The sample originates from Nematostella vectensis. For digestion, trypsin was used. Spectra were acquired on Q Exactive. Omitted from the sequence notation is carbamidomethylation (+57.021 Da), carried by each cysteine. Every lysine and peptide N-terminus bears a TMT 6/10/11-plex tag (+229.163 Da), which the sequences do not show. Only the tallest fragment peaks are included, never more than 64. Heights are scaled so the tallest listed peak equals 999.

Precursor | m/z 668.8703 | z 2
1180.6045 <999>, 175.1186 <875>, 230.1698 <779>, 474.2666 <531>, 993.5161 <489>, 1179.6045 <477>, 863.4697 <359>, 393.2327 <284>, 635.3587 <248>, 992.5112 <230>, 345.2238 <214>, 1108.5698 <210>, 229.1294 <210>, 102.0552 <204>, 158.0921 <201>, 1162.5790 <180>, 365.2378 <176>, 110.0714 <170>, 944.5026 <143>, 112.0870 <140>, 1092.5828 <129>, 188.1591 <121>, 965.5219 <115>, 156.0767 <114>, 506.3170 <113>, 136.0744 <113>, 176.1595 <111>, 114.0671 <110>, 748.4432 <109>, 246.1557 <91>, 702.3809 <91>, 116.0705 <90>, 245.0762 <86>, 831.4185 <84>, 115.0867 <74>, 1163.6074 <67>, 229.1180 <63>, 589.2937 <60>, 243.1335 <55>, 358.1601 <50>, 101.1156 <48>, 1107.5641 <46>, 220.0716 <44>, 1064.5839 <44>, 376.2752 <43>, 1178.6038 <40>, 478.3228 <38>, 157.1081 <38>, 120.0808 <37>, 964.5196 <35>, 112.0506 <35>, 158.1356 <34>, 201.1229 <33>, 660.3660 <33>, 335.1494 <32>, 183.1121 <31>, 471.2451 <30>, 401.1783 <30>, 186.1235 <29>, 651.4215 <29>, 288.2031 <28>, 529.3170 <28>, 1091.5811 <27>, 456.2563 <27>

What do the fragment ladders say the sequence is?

Precursor neutral mass is 1335.726 Da (m/z 668.8703, charge state 2+).

From a start of water plus a proton (19.018), the y ions read from the C-terminal end:
y1 175.1186: +156.1008 = R
y2 246.1557: +71.0371 = A
y3 345.2238: +99.0681 = V
y4 474.2666: +129.0428 = E
y5 589.2937: +115.0271 = D
y6 702.3809: +113.0872 = L/I
y7 831.4185: +129.0376 = E
y8 944.5026: +113.0841 = L/I
Last y ion to whole peptide (MH+): 392.23 = Y with the terminal +229.16

Stepping through the b ions from the N-terminus, beginning from a proton (1.007):
b1 393.2327: +392.2254 = Y with the terminal +229.16
b2 506.3170: +113.0843 = L/I
b3 635.3587: +129.0417 = E
b4 748.4432: +113.0845 = L/I
b5 863.4697: +115.0265 = D
b6 992.5112: +129.0415 = E
b7 1091.5811: +99.0699 = V
MH+ less water exceeds the last b ion by 227.14, corresponding to maybe A + R, or L/I + N, or Q + V; order not shown

The spectrum is assigned to YLELDEVAR, calculated mass 1335.724 Da. The ladders do not distinguish L from I.

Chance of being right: 99%
Annotation: immonium E (102.0552); immonium R-NH3 (112.0870); immonium Y (136.0744); y1-H2O (157.1081); y1-NH3 (158.0921); y1 (175.1186); internal-LD-CO (201.1229); internal-LD (229.1180); y2-NH3 (229.1294); cleaved tag (230.1698); internal-LE (243.1335); internal-DE (245.0762); y2 (246.1557); y3 (345.2238); internal-ELD (358.1601); a1 (365.2378); b1 (393.2327); y4-H2O (456.2563); internal-LELD (471.2451); y4 (474.2666); a2 (478.3228); b2 (506.3170); y5 (589.2937); b3 (635.3587); y6 (702.3809); b4 (748.4432); y7 (831.4185); b5 (863.4697); y8 (944.5026); a6 (964.5196); b6 (992.5112); b7 (1091.5811)